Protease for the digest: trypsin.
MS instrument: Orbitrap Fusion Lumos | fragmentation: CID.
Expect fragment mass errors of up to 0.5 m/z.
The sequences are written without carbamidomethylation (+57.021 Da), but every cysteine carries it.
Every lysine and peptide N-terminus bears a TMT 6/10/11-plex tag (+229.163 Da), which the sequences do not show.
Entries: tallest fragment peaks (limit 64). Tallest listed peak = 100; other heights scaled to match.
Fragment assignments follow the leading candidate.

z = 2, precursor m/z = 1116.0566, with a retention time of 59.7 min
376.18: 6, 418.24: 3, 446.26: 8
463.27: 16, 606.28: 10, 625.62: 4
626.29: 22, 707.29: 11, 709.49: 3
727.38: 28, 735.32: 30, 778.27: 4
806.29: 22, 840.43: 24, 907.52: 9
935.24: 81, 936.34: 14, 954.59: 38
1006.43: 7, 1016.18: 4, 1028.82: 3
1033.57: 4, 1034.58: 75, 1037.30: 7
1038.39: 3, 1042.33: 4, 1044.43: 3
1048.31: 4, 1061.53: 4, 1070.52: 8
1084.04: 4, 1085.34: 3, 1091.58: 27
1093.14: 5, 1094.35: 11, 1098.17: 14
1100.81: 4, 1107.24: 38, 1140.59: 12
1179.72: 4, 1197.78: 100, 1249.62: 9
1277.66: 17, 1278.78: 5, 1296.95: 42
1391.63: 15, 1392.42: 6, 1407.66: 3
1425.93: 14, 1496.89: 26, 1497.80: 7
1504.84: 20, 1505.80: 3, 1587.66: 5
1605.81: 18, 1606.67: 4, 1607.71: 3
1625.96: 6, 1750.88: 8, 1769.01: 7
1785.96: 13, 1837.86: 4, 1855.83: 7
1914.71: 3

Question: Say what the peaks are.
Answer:
| m/z | ion |
|---|---|
| 376.18 | y1 +K |
| 463.27 | y2 +S |
| 626.29 | y3 +Y |
| 727.38 | y4 +T |
| 840.43 | y5 +L |
| 954.59 | y6 +N |
| 1140.59 | y7 +W |
| 1197.78 | y8 +G |
| 1296.95 | y9 +V |
| 1425.93 | y10 +E |
| 1496.89 | y11 +A |
| 1625.96 | y12 +E |
| 1785.96 | y13 +C |
| 446.26 | b2 +SE |
| 606.28 | b3 +C |
| 735.32 | b4 +E |
| 806.29 | b5 +A |
| 935.24 | b6 +E |
| 1034.58 | b7 +V |
| 1091.58 | b8 +G |
| 1277.66 | b9 +W |
| 1391.63 | b10 +N |
| 1504.84 | b11 +L |
| 1605.81 | b12 +T |
| 1855.83 | b14 +YS |
| 709.49 | y4-H2O |
| 1179.72 | y8-H2O |
| 1407.66 | y10-H2O |
| 1587.66 | b12-H2O |
| 1750.88 | b13-H2O |
| 1837.86 | b14-H2O |
| 418.24 | a2 |
| 707.29 | a4 |
| 778.27 | a5 |
| 907.52 | a6 |
| 1006.43 | a7 |
| 1249.62 | a9 |
| 1107.24 | p-H2O^2+ |
| 936.34 | b6 isotope |
| 1497.80 | y11 isotope |
| 1505.80 | b11 isotope |
| 1606.67 | b12 isotope |

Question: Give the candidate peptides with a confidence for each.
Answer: SECEAEVGWNLTYSK (high, 99%)